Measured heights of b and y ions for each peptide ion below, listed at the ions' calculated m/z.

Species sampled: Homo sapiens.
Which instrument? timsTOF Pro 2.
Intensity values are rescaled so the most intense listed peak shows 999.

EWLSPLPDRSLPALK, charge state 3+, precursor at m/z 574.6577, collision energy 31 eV
316.129	564 b2
428.287	327 y4
429.213	623 b3
498.795	470 y9++
555.338	363 y10++
603.864	864 y11++
647.380	999 y12++
703.922	896 y13++
784.504	426 y7
996.584	237 y9
1109.668	345 y10
1206.720	49 y11
1293.753	188 y12
1294.679	184 b11

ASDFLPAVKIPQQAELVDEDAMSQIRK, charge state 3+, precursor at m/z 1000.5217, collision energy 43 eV
421.172	509 b4
534.256	811 b5
539.271	659 y9++
570.327	704 b11++
631.309	427 b6
631.389	415 y5
646.319	999 y11++
762.429	484 y6
801.414	308 b8
854.967	591 b16++
979.486	635 y17++
1042.593	685 b10
1192.563	440 y10
1233.655	320 y22++
1291.631	308 y11

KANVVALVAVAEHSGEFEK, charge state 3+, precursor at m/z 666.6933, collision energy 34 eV
314.182	769 b3
417.193	145 y7++
423.224	723 y3
481.714	565 y8++
483.311	480 b10++
512.319	841 b5
517.233	743 y9++
552.266	434 y4
566.767	342 y10++
583.356	592 b6
609.288	868 y5
651.820	579 y12++
651.880	506 b13++
696.320	565 y6
696.440	59 b7
708.362	486 y13++
743.880	572 y14++
788.428	756 b16++
793.415	880 y15++
795.509	999 b8
833.379	552 y7
866.546	683 b9
926.484	460 b18++
935.489	657 y18++
962.421	460 y8
965.614	486 b10
1033.458	618 y9
1132.527	539 y10
1165.694	375 b12
1203.564	335 y11
1302.632	243 y12

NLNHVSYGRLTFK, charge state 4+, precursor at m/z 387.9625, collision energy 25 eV
361.221	999 y6++
442.753	712 y7++
486.269	786 y8++
508.313	244 y4
535.803	96 y9++
604.333	563 y10++
661.354	526 y11++
721.436	383 y6
884.499	260 y7
971.531	308 y8
1070.599	478 y9

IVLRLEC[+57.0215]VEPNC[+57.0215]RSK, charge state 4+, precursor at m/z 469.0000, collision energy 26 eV
381.190	298 y6++
442.755	226 b7++
445.711	328 y7++
495.245	296 y8++
550.277	169 y4
662.358	102 b11++
664.320	540 y5
761.372	999 y6
774.375	84 y12++
884.502	104 b7
890.415	163 y7
983.571	137 b8

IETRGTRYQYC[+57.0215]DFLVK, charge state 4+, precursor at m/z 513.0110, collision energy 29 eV
246.181	679 y2
359.265	479 y3
489.262	505 b8++
506.334	814 y4
553.291	757 b9++
621.361	618 y5
634.823	577 b10++
658.352	613 b6
696.342	299 y10++
714.838	386 b11++
772.352	644 b12++
781.391	433 y6
845.886	999 b13++
902.428	494 b14++

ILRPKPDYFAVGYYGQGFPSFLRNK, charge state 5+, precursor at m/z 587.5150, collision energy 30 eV
382.724	479 y6++
383.277	646 b3
431.251	552 y7++
530.341	264 y4
533.296	406 y9++
597.325	983 y10++
601.340	999 b10++
625.836	430 y11++
650.874	337 b11++
677.409	252 y5
679.385	516 b12++
707.367	333 y12++
760.917	418 b13++
764.441	248 y6
817.410	500 y14++
820.504	300 b7
861.494	345 y7
1008.562	215 y8
1065.584	110 y9

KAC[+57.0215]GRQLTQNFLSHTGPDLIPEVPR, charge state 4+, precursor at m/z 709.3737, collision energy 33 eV
412.255	283 y7++
417.191	370 b4
665.859	649 y12++
701.351	358 b6
709.372	874 b12++
709.375	999 y13++
710.420	445 y6

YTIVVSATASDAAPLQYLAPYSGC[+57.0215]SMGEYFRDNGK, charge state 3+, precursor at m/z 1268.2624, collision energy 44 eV
265.118	628 b2
433.204	716 y4
477.271	506 b4
576.339	506 b5
663.371	547 b6
732.306	614 y12++
734.408	554 b7
804.333	722 y14++
835.456	493 b8
885.864	716 y15++
906.493	500 b9
934.391	716 y16++
969.909	702 y17++
993.525	338 b10
1026.451	722 y18++
1108.552	783 b11
1179.589	358 b12
1250.626	547 b13
1277.080	999 y22++
1348.118	446 y24++
1405.631	331 y25++
1449.147	554 y26++
1535.189	439 y28++
1663.758	398 y31++

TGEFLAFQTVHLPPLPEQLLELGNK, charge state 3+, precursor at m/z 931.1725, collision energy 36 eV
288.119	500 b3
431.261	638 y4
435.187	537 b4
548.271	740 b5
560.304	227 y5
570.817	611 y10++
616.309	324 b11++
619.309	999 b6
672.851	259 b12++
673.388	231 y6
721.377	569 b13++
724.411	615 y13++
766.377	259 b7
786.472	296 y7
826.446	204 b15++
849.483	532 y15++
894.436	338 b8
899.017	393 y16++
914.531	375 y8
939.493	296 b17++
949.541	296 y17++
1013.570	384 y18++
1060.065	486 b19++
1087.104	333 y19++
1094.552	356 b10
1116.607	657 b20++
1122.623	527 y20++
1140.626	476 y10
1179.165	227 y21++
1252.699	467 y22++
1253.710	264 y11
1317.220	282 y23++
1344.695	190 b12
1345.731	194 y24++
1350.763	365 y12
1447.816	398 y13
1651.884	268 b15